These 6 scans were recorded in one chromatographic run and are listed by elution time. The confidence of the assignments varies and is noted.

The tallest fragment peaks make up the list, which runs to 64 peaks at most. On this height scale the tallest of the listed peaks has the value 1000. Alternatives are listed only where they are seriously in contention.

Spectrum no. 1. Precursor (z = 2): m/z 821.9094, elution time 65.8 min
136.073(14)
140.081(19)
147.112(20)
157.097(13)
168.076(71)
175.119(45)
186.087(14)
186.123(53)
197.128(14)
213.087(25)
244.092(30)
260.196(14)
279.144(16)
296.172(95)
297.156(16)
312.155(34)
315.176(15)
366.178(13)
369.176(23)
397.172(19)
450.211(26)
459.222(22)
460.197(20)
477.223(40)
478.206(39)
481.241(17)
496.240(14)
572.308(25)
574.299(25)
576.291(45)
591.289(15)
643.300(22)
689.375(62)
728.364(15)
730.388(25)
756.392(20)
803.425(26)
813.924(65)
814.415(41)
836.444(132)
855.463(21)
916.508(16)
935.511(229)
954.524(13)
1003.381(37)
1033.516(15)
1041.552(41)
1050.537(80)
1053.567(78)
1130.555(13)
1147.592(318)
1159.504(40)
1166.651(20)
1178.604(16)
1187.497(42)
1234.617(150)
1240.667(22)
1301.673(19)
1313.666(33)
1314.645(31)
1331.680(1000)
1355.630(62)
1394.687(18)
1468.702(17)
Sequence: FTSEHSYELAPVLK with a sodium ion in place of a proton (+21.982 Da); the site is not settled - 0.40; or other - 0.60
Matched peaks:
136.073(14) [Y immonium]
140.081(19) [?]
147.112(20) [y1]
157.097(13) [?]
168.076(71) [?]
175.119(45) [?]
186.087(14) [?]
186.123(53) [?]
197.128(14) [?]
213.087(25) [?]
244.092(30) [?]
260.196(14) [y2]
279.144(16) [?]
296.172(95) [?]
297.156(16) [?]
312.155(34) [?]
315.176(15) [?]
366.178(13) [?]
369.176(23) [?]
397.172(19) [?]
450.211(26) [?]
459.222(22) [?]
460.197(20) [?]
477.223(40) [?]
478.206(39) [?]
481.241(17) [?]
496.240(14) [?]
572.308(25) [?]
574.299(25) [?]
576.291(45) [?]
591.289(15) [?]
643.300(22) [?]
689.375(62) [?]
728.364(15) [?]
730.388(25) [?]
756.392(20) [?]
803.425(26) [?]
813.924(65) [?]
814.415(41) [?]
836.444(132) [?]
855.463(21) [?]
916.508(16) [?]
935.511(229) [?]
954.524(13) [y8]
1003.381(37) [b8]
1033.516(15) [?]
1041.552(41) [y9]
1050.537(80) [?]
1053.567(78) [?]
1130.555(13) [?]
1147.592(318) [?]
1159.504(40) [a10]
1166.651(20) [?]
1178.604(16) [y10]
1187.497(42) [b10]
1234.617(150) [?]
1240.667(22) [?]
1301.673(19) [?]
1313.666(33) [?]
1314.645(31) [?]
1331.680(1000) [?]
1355.630(62) [?]
1394.687(18) [y12]
1468.702(17) [?]

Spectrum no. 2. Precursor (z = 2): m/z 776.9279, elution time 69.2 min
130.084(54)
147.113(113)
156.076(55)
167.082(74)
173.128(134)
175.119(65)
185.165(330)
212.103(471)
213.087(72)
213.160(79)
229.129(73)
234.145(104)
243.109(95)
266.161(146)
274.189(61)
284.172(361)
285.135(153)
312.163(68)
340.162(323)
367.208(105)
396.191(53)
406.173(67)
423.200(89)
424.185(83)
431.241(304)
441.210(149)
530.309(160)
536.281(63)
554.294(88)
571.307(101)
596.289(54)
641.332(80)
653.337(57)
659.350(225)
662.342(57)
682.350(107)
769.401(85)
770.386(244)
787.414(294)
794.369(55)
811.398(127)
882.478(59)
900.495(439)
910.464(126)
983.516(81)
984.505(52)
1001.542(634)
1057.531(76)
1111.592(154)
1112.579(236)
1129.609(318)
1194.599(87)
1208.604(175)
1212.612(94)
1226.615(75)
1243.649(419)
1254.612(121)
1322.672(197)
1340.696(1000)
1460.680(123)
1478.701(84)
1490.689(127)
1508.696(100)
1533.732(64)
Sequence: IVPNQTLQEVFHK - 0.75; or other - 0.25
Matched peaks:
130.084(54) [?]
147.113(113) [y1]
156.076(55) [?]
167.082(74) [?]
173.128(134) [?]
175.119(65) [?]
185.165(330) [a2]
212.103(471) [int PN]
213.087(72) [?]
213.160(79) [b2]
229.129(73) [?]
234.145(104) [?]
243.109(95) [int NQ]
266.161(146) [y2-H2O]
274.189(61) [?]
284.172(361) [y2]
285.135(153) [int FH]
312.163(68) [?]
340.162(323) [int PNQ]
367.208(105) [?]
396.191(53) [?]
406.173(67) [?]
423.200(89) [?]
424.185(83) [?]
431.241(304) [y3]
441.210(149) [int PNQT]
530.309(160) [y4]
536.281(63) [?]
554.294(88) [int PNQTL]
571.307(101) [?]
596.289(54) [?]
641.332(80) [?]
653.337(57) [?]
659.350(225) [y5]
662.342(57) [y11-NH3 2+]
682.350(107) [int PNQTLQ]
769.401(85) [y6-H2O]
770.386(244) [y6-NH3]
787.414(294) [y6]
794.369(55) [?]
811.398(127) [?]
882.478(59) [y7-H2O]
900.495(439) [y7]
910.464(126) [?]
983.516(81) [?]
984.505(52) [?]
1001.542(634) [y8]
1057.531(76) [?]
1111.592(154) [y9-H2O]
1112.579(236) [y9-NH3]
1129.609(318) [y9]
1194.599(87) [?]
1208.604(175) [?]
1212.612(94) [?]
1226.615(75) [y10-NH3]
1243.649(419) [y10]
1254.612(121) [?]
1322.672(197) [?]
1340.696(1000) [y11]
1460.680(123) [?]
1478.701(84) [?]
1490.689(127) [?]
1508.696(100) [?]
1533.732(64) [?]

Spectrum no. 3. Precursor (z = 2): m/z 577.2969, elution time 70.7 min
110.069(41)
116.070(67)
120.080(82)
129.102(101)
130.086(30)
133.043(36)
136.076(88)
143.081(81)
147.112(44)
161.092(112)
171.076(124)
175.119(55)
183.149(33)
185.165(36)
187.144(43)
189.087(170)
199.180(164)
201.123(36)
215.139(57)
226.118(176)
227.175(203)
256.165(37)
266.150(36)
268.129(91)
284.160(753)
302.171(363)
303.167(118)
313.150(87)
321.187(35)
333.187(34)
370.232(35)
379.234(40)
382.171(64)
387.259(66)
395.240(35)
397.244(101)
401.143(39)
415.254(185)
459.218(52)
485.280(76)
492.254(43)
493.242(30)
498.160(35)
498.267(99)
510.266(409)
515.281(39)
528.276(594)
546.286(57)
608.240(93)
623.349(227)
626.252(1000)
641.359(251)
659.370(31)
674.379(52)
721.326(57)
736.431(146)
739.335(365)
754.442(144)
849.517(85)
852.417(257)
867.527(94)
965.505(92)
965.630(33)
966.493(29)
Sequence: STLLLPQSS(ph)K - 0.60; or STLLLPQS(ph)SK - 0.35
Positional isomers that this scan does not fully resolve.
Matched peaks for the leading candidate:
110.069(41) [?]
116.070(67) [?]
120.080(82) [?]
129.102(101) [y1-H2O]
130.086(30) [y1-NH3]
133.043(36) [?]
136.076(88) [?]
143.081(81) [?]
147.112(44) [y1]
161.092(112) [a2]
171.076(124) [b2-H2O]
175.119(55) [?]
183.149(33) [?]
185.165(36) [?]
187.144(43) [int TL-CO]
189.087(170) [b2]
199.180(164) [int LL-CO]
201.123(36) [?]
215.139(57) [int TL]
226.118(176) [int PQ]
227.175(203) [int LL]
256.165(37) [?]
266.150(36) [?]
268.129(91) [?]
284.160(753) [b3-H2O]
302.171(363) [b3]
303.167(118) [y3-H3PO4]
313.150(87) [int PQS]
321.187(35) [y6-H3PO4 2+]
333.187(34) [?]
370.232(35) [?]
379.234(40) [?]
382.171(64) [?]
387.259(66) [a4]
395.240(35) [?]
397.244(101) [b4-H2O]
401.143(39) [y3]
415.254(185) [b4]
459.218(52) [?]
485.280(76) [?]
492.254(43) [?]
493.242(30) [?]
498.160(35) [?]
498.267(99) [?]
510.266(409) [?]
515.281(39) [?]
528.276(594) [y5-H3PO4]
546.286(57) [?]
608.240(93) [y5-H2O]
623.349(227) [?]
626.252(1000) [y5]
641.359(251) [y6-H3PO4]
659.370(31) [?]
674.379(52) [?]
721.326(57) [y6-H2O]
736.431(146) [?]
739.335(365) [y6]
754.442(144) [y7-H3PO4]
849.517(85) [?]
852.417(257) [y7]
867.527(94) [y8-H3PO4]
965.505(92) [y8]
965.630(33) [?]
966.493(29) [?]

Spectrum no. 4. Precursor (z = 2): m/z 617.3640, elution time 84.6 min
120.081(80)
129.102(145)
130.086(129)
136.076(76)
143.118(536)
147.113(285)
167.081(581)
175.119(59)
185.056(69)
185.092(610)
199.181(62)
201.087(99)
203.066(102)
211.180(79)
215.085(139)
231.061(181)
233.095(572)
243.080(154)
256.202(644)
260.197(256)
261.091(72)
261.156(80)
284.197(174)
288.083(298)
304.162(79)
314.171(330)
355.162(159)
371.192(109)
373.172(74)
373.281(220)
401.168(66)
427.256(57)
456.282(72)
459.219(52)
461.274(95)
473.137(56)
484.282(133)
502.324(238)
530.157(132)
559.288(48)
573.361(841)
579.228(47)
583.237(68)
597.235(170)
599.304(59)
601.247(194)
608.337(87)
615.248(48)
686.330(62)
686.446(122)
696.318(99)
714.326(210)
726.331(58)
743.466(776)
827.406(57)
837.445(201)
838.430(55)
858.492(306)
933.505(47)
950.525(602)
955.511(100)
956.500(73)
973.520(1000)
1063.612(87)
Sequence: (cam)-LIITQFSLNK - 0.80; or other - 0.20
Matched peaks:
120.081(80) [F immonium]
129.102(145) [y1-H2O]
130.086(129) [y1-NH3]
136.076(76) [?]
143.118(536) [a1]
147.113(285) [y1]
167.081(581) [?]
175.119(59) [?]
185.056(69) [?]
185.092(610) [?]
199.181(62) [?]
201.087(99) [?]
203.066(102) [?]
211.180(79) [?]
215.085(139) [?]
231.061(181) [?]
233.095(572) [?]
243.080(154) [?]
256.202(644) [a2]
260.197(256) [?]
261.091(72) [?]
261.156(80) [y2]
284.197(174) [b2]
288.083(298) [?]
304.162(79) [?]
314.171(330) [?]
355.162(159) [?]
371.192(109) [?]
373.172(74) [?]
373.281(220) [?]
401.168(66) [?]
427.256(57) [?]
456.282(72) [int IITQ]
459.219(52) [?]
461.274(95) [y4]
473.137(56) [?]
484.282(133) [?]
502.324(238) [?]
530.157(132) [?]
559.288(48) [?]
573.361(841) [?]
579.228(47) [?]
583.237(68) [?]
597.235(170) [?]
599.304(59) [?]
601.247(194) [?]
608.337(87) [y5]
615.248(48) [?]
686.330(62) [?]
686.446(122) [?]
696.318(99) [?]
714.326(210) [?]
726.331(58) [?]
743.466(776) [?]
827.406(57) [?]
837.445(201) [y7]
838.430(55) [?]
858.492(306) [?]
933.505(47) [y8-NH3]
950.525(602) [y8]
955.511(100) [?]
956.500(73) [?]
973.520(1000) [?]
1063.612(87) [y9]

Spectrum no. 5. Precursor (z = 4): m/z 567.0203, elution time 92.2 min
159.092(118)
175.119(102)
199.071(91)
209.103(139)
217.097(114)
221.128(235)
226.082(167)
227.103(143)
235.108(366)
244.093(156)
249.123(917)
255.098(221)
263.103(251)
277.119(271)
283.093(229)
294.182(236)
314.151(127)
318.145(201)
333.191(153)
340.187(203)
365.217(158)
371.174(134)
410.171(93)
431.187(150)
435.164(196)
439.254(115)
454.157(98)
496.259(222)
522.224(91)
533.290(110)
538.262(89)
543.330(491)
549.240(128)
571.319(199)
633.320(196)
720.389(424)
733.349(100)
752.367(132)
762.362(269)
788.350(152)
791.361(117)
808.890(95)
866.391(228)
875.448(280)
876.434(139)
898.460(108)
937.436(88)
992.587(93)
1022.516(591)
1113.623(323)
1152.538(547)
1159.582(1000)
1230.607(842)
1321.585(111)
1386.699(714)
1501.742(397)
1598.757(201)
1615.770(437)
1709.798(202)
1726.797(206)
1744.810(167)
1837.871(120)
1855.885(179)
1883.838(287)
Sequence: FDFFDKVDVN(deam)GDNAHPLWK - 0.45; or FDFFDKVDVNGDN(deam)AHPLWK - 0.10; or other - 0.45
Positional isomers that this scan does not fully resolve.
Matched peaks for the leading candidate:
159.092(118) [W immonium]
175.119(102) [?]
199.071(91) [?]
209.103(139) [?]
217.097(114) [?]
221.128(235) [?]
226.082(167) [?]
227.103(143) [?]
235.108(366) [a2]
244.093(156) [?]
249.123(917) [?]
255.098(221) [?]
263.103(251) [b2]
277.119(271) [?]
283.093(229) [?]
294.182(236) [?]
314.151(127) [?]
318.145(201) [?]
333.191(153) [y2]
340.187(203) [?]
365.217(158) [?]
371.174(134) [?]
410.171(93) [b3]
431.187(150) [?]
435.164(196) [?]
439.254(115) [?]
454.157(98) [?]
496.259(222) [?]
522.224(91) [?]
533.290(110) [?]
538.262(89) [?]
543.330(491) [y4]
549.240(128) [?]
571.319(199) [?]
633.320(196) [?]
720.389(424) [?]
733.349(100) [y13 2+]
752.367(132) [?]
762.362(269) [?]
788.350(152) [?]
791.361(117) [?]
808.890(95) [?]
866.391(228) [?]
875.448(280) [?]
876.434(139) [?]
898.460(108) [?]
937.436(88) [?]
992.587(93) [?]
1022.516(591) [?]
1113.623(323) [?]
1152.538(547) [y10]
1159.582(1000) [?]
1230.607(842) [?]
1321.585(111) [?]
1386.699(714) [?]
1501.742(397) [?]
1598.757(201) [?]
1615.770(437) [?]
1709.798(202) [?]
1726.797(206) [?]
1744.810(167) [?]
1837.871(120) [y16-H2O]
1855.885(179) [y16]
1883.838(287) [?]

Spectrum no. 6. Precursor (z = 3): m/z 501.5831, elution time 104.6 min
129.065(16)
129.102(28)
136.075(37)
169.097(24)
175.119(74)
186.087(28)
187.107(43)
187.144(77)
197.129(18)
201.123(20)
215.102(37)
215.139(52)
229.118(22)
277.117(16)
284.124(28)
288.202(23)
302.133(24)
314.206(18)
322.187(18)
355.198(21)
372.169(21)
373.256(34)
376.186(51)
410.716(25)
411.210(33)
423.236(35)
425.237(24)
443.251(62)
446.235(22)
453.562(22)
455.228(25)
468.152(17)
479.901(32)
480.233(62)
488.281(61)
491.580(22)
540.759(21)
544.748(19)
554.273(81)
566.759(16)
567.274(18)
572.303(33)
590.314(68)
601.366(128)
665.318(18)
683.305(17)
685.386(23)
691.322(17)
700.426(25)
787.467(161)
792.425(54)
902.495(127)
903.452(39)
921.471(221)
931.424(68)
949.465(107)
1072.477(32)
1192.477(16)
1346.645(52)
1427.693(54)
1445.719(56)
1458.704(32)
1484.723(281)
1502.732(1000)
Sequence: GSLILALNEMTFR with a calcium ion in place of two protons (+37.947 Da); the site is not settled - 0.40; or other - 0.60
Matched peaks:
129.065(16) [?]
129.102(28) [?]
136.075(37) [?]
169.097(24) [?]
175.119(74) [y1]
186.087(28) [?]
187.107(43) [?]
187.144(77) [?]
197.129(18) [?]
201.123(20) [?]
215.102(37) [?]
215.139(52) [?]
229.118(22) [?]
277.117(16) [?]
284.124(28) [?]
288.202(23) [?]
302.133(24) [?]
314.206(18) [?]
322.187(18) [y2]
355.198(21) [?]
372.169(21) [?]
373.256(34) [?]
376.186(51) [?]
410.716(25) [?]
411.210(33) [?]
423.236(35) [y3]
425.237(24) [?]
443.251(62) [?]
446.235(22) [?]
453.562(22) [y11 3+]
455.228(25) [?]
468.152(17) [?]
479.901(32) [?]
480.233(62) [?]
488.281(61) [?]
491.580(22) [?]
540.759(21) [?]
544.748(19) [?]
554.273(81) [y4]
566.759(16) [y9 2+]
567.274(18) [?]
572.303(33) [?]
590.314(68) [?]
601.366(128) [?]
665.318(18) [?]
683.305(17) [?]
685.386(23) [?]
691.322(17) [?]
700.426(25) [?]
787.467(161) [?]
792.425(54) [?]
902.495(127) [?]
903.452(39) [?]
921.471(221) [a9]
931.424(68) [?]
949.465(107) [b9]
1072.477(32) [?]
1192.477(16) [?]
1346.645(52) [?]
1427.693(54) [y12-H2O]
1445.719(56) [y12]
1458.704(32) [?]
1484.723(281) [?]
1502.732(1000) [prec]

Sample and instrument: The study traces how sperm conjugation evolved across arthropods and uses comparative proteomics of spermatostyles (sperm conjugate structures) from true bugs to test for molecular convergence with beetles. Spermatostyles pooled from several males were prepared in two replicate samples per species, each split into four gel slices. The sample: organism: Cuerna striata; material: spermatostyles (pooled from several males); extract: SDS-PAGE gel slice, in-gel tryptic digest; fraction: gel slice 3. Protein digestion was performed with trypsin. Spectra from Orbitrap Fusion Lumos.